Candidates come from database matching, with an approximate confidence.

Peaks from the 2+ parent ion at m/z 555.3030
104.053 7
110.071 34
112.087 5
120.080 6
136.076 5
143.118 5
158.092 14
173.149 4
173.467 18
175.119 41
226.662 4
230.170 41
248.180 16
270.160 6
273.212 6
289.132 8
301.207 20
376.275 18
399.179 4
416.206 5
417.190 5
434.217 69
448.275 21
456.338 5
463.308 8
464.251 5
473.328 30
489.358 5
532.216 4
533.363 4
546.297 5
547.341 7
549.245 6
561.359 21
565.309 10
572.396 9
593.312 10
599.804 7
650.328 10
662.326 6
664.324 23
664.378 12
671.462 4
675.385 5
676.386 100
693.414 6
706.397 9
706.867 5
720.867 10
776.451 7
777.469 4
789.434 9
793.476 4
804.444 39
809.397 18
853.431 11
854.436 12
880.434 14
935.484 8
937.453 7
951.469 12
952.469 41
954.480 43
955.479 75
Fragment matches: 104.053 is immonium M, 112.087 is immonium R-NH3, 120.080 is immonium F, 158.092 is y1-NH3, 175.119 is y1, 230.170 is cleaved tag, 273.212 is a1, 289.132 is y2-NH3, 301.207 is b1, 416.206 is y3-H2O, 417.190 is y3-NH3, 434.217 is y3, 448.275 is b2, 532.216 is y4-NH3, 533.363 is a3, 546.297 is p-H2O 2+, 549.245 is y4, 561.359 is b3, 662.326 is y5, 676.386 is b4, 776.451 is a5, 804.444 is b5, 809.397 is y6, 935.484 is b6
Match: (+229.16)-AFLDQMR [near certain]
Theoretical neutral mass: 1108.5902 Da | Bond coverage: 6 of 6 | From protein: Arylalkylamine N-acetyltransferase-like protein (CTHT_0029640, G0S8E9) | Protein's organism: Chaetomium thermophilum | Neutral mass: 1108.591 Da | Stretches of unproven order: none
Probable co-eluting peptide: (+229.16)-TFDLM(+15.99)HVVPK(+229.16) [z=3] - 376.275 is y1, 473.328 is y2, 572.396 is y3, 593.312 is b3, 671.462 is y4, 706.397 is b4, 853.431 is b5

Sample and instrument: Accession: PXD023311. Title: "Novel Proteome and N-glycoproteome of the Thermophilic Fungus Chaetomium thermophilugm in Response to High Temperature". Sample organism: Thermochaetoides thermophila. The sample: strain: CGMCC 3.17990; material: mycelium; medium: CCM medium; time: 3 days growth; temperature: 30, 50 and 55 °C mixed in one TMT set; fraction: 15. The proteins were cleaved with trypsin. The fragmentation method was HCD, and the measurements were made on Q Exactive Plus.